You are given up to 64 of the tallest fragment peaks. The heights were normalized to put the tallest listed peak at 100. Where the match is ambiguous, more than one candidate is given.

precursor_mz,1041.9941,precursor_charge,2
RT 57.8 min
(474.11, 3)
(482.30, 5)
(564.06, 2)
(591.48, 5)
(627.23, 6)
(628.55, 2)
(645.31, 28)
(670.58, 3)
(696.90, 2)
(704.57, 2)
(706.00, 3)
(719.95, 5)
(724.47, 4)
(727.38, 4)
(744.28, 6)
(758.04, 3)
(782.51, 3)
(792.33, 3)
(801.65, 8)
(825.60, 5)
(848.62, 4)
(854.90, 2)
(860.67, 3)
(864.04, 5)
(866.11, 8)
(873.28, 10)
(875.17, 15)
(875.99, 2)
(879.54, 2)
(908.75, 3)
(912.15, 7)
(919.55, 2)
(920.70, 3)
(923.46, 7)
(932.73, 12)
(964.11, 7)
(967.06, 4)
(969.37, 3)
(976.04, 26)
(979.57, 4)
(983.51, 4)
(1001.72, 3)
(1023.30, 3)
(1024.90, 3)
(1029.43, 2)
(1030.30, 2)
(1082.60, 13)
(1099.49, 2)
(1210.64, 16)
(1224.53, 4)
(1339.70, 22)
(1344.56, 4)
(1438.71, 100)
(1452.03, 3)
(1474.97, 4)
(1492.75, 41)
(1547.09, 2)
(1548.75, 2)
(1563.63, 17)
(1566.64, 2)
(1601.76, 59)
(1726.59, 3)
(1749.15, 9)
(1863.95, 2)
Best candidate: GVSLYAPSHGLQEVYFDSN [99%]
Theoretical neutral mass: 2081.9694 Da
Precursor error: +2.0 ppm
Intensity explained: 76%
Bond coverage: 14 of 18
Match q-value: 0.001
Measured neutral mass: 2081.974 Da
Peptide ends: one end was not made by the enzyme
Peak annotations: 482.30: y4, 591.48: b6, 627.23: y5-18, 645.31: y5, 727.38: y6-17, 744.28: y6, 782.51: y14^2, 864.04: y15^2, 873.28: y7, 875.17: b16^2, 920.70: y16^2, 932.73: b17^2, 964.11: y17^2, 969.37: b10, 976.04: b18^2, 983.51: y8-18, 1082.60: b11, 1210.64: b12, 1339.70: b13, 1438.71: b14, 1492.75: y13, 1563.63: y14, 1601.76: b15, 1749.15: b16, 1863.95: b17

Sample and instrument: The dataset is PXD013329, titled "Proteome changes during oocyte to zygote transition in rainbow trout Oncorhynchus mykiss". The biological material was derived from Oncorhynchus mykiss. Peptides were produced with trypsin as the protease. Measured on LTQ Orbitrap Elite (CID). Expect fragment mass errors of up to 0.5 m/z.